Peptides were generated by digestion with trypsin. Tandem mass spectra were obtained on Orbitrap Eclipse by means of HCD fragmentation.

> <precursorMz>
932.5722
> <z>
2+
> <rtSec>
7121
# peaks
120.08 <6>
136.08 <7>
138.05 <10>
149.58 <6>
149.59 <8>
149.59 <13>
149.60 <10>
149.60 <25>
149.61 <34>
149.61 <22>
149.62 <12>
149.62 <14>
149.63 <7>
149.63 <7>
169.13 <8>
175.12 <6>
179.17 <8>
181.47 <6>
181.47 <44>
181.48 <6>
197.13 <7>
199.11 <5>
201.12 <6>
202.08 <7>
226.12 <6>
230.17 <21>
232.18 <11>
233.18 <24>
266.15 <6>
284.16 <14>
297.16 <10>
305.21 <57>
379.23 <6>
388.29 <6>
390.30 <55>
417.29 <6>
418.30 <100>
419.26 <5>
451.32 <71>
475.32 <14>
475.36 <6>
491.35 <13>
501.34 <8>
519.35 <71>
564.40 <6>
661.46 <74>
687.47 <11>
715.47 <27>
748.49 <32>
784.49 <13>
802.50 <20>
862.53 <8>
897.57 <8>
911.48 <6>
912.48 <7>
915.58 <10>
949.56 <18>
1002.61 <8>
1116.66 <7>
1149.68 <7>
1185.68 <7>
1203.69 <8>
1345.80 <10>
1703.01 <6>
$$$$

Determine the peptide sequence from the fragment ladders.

Taking the precursor at m/z 932.5722 with its charge of 2+, we get a neutral mass of 1863.130 Da.

From a start of water plus a proton (19.018), the y ions read from the C-terminal end:
y1 451.32: +432.30 = K(+304.21)
y2 564.40: +113.08 = L/I
y3 661.46: +97.06 = P
y4 748.49: +87.03 = S
y5 862.53: +114.04 = N
y6 949.56: +87.03 = S
y8 1149.68: +200.12 = a gap consistent with L/I + S, or T + V
y10 1345.80: +196.12 = a gap consistent with P + V
Subtracting the last y ion from MH+: 518.34 = a gap consistent with L/I + T, after taking off the terminal +304.21

b-ion ladder, read starting at the N-terminus, from a single proton (1.007):
b1 418.30: +417.29 = L/I with the terminal +304.21
b2 519.35: +101.05 = T
b4 715.47: +196.12 = a gap consistent with P + V
b5 802.50: +87.03 = S
b6 915.58: +113.08 = L/I
b7 1002.61: +87.03 = S
b8 1116.66: +114.05 = N
b9 1203.69: +87.03 = S
From the final b ion to the full peptide (MH+, water subtracted): 642.44 = an unassigned stretch

So far the sequence reads (+304.21)-LT<196.12>SLSNSPLK(+304.21), with masses in place of the unread parts. Mass does not tell L from I, so L stands for either.

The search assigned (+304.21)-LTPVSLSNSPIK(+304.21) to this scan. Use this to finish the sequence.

- PV: calculated 196.121, observed 196.12
The whole peptide comes to 1863.133 Da, against 1863.130 measured.

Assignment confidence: 99%
Annotated peaks: PV-CO internal = 169.13, PV internal = 197.13, TP internal = 199.11, SL internal = 201.12, SN internal = 202.08, PVS-H2O internal = 266.15, PVS internal = 284.16, cleaved tag = 305.21, a1 = 390.30, b1 = 418.30, y1 = 451.32, a2 = 491.35, b2-H2O = 501.34, b2 = 519.35, y2 = 564.40, y3 = 661.46, a4 = 687.47, b4 = 715.47, y4 = 748.49, b5-H2O = 784.49, b5 = 802.50, y5 = 862.53, b6-H2O = 897.57, b6 = 915.58, y6 = 949.56, b7 = 1002.61, b8 = 1116.66, y8 = 1149.68, b9-H2O = 1185.68, b9 = 1203.69, y10 = 1345.80